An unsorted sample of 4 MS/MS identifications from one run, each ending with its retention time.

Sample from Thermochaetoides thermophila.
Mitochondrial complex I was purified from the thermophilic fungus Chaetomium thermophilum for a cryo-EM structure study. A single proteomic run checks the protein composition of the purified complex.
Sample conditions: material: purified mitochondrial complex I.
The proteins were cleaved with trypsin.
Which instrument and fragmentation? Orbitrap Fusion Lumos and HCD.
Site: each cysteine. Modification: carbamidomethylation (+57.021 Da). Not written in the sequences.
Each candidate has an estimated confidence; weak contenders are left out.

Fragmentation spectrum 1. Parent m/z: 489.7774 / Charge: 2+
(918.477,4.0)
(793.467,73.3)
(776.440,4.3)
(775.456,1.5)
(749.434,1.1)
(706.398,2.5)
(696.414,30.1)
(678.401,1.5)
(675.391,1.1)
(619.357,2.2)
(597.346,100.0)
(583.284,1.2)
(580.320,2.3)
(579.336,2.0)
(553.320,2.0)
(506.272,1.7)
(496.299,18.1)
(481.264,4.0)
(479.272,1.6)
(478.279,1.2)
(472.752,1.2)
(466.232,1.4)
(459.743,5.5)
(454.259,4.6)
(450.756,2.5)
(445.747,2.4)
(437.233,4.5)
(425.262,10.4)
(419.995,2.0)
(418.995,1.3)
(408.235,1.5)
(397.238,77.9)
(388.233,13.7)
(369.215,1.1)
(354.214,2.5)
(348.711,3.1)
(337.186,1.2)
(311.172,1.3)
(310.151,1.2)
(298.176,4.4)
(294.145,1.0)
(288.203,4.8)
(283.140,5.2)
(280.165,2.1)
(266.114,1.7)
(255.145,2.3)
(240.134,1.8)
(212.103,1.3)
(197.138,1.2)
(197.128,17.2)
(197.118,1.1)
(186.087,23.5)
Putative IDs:
#1 ANPVTAHLR (99%)
Peak annotations:
b2 186.087
int. PV 197.128
int. NP 212.103
a3 255.145
b3-NH3 266.114
int. PVT-H2O 280.165
b3 283.140
y2 288.203
int. PVT 298.176
int. TAH 310.151
int. NPV 311.172
y6^2 348.711
int. PVTA 369.215
y7-H2O^2 388.233
y7^2 397.238
y3-NH3 408.235
y3 425.262
y8-NH3^2 445.747
y8^2 454.259
b5-NH3 466.232
y4-NH3 479.272
parent-NH3^2 481.264
y4 496.299
int. PVTAH 506.272
y5-H2O 579.336
y5-NH3 580.320
y5 597.346
int. PVTAHL 619.357
y6-H2O 678.401
y6 696.414
y7-H2O 775.456
y7-NH3 776.440
y7 793.467
Elution time: 24.7 minutes

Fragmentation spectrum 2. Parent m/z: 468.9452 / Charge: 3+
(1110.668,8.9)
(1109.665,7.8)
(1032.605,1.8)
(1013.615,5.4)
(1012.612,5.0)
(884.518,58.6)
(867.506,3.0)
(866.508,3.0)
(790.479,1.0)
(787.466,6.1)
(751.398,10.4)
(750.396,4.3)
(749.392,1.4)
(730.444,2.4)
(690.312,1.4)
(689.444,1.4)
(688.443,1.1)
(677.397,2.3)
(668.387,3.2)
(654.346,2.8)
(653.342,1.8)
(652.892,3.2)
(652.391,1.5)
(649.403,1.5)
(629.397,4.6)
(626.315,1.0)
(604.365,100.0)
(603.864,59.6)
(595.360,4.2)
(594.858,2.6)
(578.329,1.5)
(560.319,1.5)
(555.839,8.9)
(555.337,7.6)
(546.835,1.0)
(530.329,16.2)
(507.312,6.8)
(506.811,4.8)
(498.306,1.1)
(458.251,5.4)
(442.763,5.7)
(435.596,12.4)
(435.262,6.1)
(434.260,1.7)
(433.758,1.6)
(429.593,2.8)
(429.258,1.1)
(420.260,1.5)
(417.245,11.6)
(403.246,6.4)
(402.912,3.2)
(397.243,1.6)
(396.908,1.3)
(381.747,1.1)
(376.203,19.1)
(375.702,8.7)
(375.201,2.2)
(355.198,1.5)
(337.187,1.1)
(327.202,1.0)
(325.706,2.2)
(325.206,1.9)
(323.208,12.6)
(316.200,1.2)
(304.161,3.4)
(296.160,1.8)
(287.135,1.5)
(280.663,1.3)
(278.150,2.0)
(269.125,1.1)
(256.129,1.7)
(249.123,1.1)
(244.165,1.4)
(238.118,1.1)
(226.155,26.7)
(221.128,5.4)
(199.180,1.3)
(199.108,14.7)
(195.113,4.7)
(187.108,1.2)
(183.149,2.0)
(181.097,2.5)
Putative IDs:
#1 TPPPKPGTVLLER (99%)
Peak annotations:
b2-H2O 181.097
int. PP 195.113
b2 199.108
int. PK 226.155
int. PGT-H2O 238.118
int. PGT 256.129
b3-H2O 278.150
y2-NH3 287.135
b3 296.160
y2 304.161
int. PPK 323.208
int. PGTV 355.198
b4-H2O 375.201
y11^3 402.912
y3 417.245
int. PPPK 420.260
y8-H2O^2 433.758
y8-H2O^2 13C 434.260
y12^3 435.262
y8^2 442.763
y9^2 506.811
y4 530.329
y10^2 555.337
y10^2 13C 555.839
int. PPKPGT 578.329
y11-H2O^2 594.858
y11^2 603.864
y5 629.397
y12^2 652.391
y6 730.444
y7 787.466
y8-H2O 866.508
y8-H2O 13C 867.506
y8 884.518
y9 1012.612
y9 13C 1013.615
y10 1109.665
y10 13C 1110.668
Elution time: 30.3 minutes

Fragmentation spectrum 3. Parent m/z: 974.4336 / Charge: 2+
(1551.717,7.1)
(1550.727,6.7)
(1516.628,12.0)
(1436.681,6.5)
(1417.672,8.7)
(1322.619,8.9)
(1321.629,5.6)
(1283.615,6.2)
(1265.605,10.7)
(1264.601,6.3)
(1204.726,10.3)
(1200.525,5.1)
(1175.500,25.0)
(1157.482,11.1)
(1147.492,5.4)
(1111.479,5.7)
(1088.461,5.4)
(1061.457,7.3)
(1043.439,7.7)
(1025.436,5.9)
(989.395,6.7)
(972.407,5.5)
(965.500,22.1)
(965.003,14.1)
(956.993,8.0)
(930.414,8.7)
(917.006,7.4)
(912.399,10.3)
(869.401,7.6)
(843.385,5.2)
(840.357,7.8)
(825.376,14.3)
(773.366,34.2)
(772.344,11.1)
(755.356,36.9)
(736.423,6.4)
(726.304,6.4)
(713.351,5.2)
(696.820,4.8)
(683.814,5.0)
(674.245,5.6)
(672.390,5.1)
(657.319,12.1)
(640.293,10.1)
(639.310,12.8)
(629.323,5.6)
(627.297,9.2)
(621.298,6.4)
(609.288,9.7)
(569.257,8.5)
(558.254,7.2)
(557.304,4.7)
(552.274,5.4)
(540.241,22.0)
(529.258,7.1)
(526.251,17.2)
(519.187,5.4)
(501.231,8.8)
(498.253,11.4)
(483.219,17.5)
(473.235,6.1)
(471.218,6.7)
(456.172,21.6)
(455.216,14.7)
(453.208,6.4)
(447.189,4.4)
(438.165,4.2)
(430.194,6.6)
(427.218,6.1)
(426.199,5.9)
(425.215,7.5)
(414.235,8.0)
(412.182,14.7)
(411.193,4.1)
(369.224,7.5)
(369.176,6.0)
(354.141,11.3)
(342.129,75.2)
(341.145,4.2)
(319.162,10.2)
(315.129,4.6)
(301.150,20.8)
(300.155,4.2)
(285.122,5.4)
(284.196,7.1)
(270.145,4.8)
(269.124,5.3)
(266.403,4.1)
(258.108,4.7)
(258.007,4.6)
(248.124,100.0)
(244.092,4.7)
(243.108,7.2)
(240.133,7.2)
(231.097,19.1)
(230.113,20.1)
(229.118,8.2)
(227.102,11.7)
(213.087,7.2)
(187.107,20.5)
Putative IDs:
#1 SVEGGAGVDASMNPEDLATQ (99%)
Peak annotations:
b2 187.107
int. PE 227.102
int. VE 229.118
y2-H2O 230.113
y2-NH3 231.097
int. GGAG 243.108
int. EGG 244.092
y2 248.124
int. DLA 300.155
y3-H2O 301.150
int. EGGA 315.129
y3 319.162
int. NPE 341.145
int. PED 342.129
b5-H2O 412.182
y4-H2O 414.235
b5 430.194
int. PEDL 455.216
int. NPED 456.172
a6 473.235
b6-H2O 483.219
b6 501.231
int. PEDLA 526.251
y5-H2O 529.258
b7-H2O 540.241
b7 558.254
int. PEDLAT 627.297
a8 629.323
b8-H2O 639.310
b8 657.319
y7-H2O 755.356
b9 772.344
y7 773.366
b10-H2O 825.376
b10 843.385
y8-H2O 869.401
b11-H2O 912.399
b11 930.414
b12-H2O 1043.439
b12 1061.457
y10-NH3 1088.461
b13-H2O 1157.482
b13 1175.500
b16 1516.628
Elution time: 39.9 minutes

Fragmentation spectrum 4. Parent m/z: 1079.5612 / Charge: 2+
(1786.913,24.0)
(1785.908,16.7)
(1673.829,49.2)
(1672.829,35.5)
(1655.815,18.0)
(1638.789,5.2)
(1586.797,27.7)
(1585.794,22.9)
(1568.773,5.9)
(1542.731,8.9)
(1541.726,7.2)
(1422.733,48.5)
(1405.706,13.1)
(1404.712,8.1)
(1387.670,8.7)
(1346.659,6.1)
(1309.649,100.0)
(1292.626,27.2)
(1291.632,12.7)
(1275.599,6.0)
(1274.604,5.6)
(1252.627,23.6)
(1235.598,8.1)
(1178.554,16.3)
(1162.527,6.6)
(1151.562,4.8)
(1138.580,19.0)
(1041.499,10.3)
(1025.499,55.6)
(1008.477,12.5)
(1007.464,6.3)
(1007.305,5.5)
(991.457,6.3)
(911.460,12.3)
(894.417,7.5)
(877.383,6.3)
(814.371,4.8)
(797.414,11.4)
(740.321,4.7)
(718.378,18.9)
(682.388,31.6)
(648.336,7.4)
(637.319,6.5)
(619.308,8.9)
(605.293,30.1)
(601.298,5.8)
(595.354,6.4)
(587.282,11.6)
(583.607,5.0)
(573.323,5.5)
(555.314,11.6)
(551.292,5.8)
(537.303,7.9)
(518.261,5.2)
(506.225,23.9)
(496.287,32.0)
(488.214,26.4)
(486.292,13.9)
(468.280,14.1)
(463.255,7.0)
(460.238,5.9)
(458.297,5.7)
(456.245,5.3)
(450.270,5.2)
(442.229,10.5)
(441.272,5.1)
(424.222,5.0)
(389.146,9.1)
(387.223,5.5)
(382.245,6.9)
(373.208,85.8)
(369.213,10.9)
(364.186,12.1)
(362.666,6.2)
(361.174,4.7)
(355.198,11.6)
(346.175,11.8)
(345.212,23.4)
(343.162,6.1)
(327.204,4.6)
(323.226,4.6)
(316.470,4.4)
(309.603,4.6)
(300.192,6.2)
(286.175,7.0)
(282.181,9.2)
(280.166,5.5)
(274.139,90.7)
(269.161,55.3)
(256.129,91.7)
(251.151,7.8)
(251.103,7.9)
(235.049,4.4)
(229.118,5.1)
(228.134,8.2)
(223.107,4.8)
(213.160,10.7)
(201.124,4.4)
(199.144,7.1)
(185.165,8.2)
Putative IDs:
#1 SSVVISYLGNINNDSVNLHI (99%)
Peak annotations:
int. VI-CO 185.165
int. VV 199.144
int. IS 201.124
int. VI 213.160
int. SY-CO 223.107
int. NI 228.134
int. SY 251.103
y2-H2O 251.151
b3-H2O 256.129
y2 269.161
b3 274.139
int. VIS-H2O 282.181
int. SVV 286.175
int. VIS 300.192
int. VNL 327.204
a4 345.212
int. ISY-H2O 346.175
b4-H2O 355.198
int. ISY 364.186
b4 373.208
y3 382.245
a5 458.297
int. VISY 463.255
b5-H2O 468.280
b5 486.292
y4 496.287
b6-H2O 555.314
b6 573.323
y5 595.354
y6 682.388
b7-H2O 718.378
y7 797.414
y8 911.460
y9-NH3 1008.477
y9 1025.499
y10 1138.580
y11-NH3 1235.598
y11 1252.627
y12-H2O 1291.632
y12-NH3 1292.626
y12 1309.649
y13-H2O 1404.712
y13-NH3 1405.706
y13 1422.733
y14-NH3 1568.773
y14 1585.794
y14 13C 1586.797
y15-NH3 1655.815
y15 1672.829
y15 13C 1673.829
y16 1785.908
y16 13C 1786.913
Elution time: 49.2 minutes